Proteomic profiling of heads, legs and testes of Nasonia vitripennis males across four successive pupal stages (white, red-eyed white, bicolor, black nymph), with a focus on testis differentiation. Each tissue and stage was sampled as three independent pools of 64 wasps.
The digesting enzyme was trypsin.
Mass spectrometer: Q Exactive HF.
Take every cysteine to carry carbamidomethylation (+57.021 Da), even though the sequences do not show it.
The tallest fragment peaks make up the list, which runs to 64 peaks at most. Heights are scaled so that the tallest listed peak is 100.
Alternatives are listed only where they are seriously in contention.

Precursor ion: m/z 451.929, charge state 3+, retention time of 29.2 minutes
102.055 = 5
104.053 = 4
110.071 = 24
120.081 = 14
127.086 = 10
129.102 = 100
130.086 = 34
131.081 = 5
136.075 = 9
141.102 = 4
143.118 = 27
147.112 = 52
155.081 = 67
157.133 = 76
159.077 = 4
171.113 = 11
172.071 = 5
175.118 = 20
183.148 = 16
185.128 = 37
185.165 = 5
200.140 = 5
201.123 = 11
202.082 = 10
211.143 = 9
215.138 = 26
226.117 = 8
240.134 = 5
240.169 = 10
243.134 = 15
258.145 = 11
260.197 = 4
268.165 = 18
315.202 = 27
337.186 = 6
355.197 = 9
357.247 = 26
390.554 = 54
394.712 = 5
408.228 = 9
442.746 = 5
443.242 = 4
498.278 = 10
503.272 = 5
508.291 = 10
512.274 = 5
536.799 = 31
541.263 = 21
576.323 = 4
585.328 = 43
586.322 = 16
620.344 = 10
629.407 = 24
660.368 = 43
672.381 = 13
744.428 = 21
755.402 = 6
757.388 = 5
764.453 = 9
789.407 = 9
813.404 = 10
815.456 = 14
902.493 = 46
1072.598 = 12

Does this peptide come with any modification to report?
No, there is none to report.

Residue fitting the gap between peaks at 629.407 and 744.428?
The gap amounts to 115.021; the matching residue is aspartate (D) at residue mass 115.027.

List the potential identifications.
LAPGISADGSKPIK, confident, 99%

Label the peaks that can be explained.
  147.112 y1
  260.197 y2
  357.247 y3
  629.407 y6
  315.202 y6++
  744.428 y7
  815.456 y8
  408.228 y8++
  902.493 y9
  508.291 y10++
  1072.598 y11
  536.799 y11++
  585.328 y12++
  390.554 y12+++
  185.128 b2
  129.102 y1-H2O
  130.086 y1-NH3
  442.746 y9-H2O++
  443.242 y9-NH3++
  576.323 y12-H2O++
  157.133 a2
  127.086 PG-CO internal
  131.081 SA-CO internal
  143.118 GI-CO internal
  155.081 PG internal
  159.077 SA internal
  171.113 GI internal
  183.148 PI-CO internal
  201.123 IS internal
  211.143 PI internal
  226.117 APG internal
  240.134 GIS-H2O internal
  258.145 GIS internal
  268.165 PGI internal
  355.197 PGIS internal
  541.263 PGISAD internal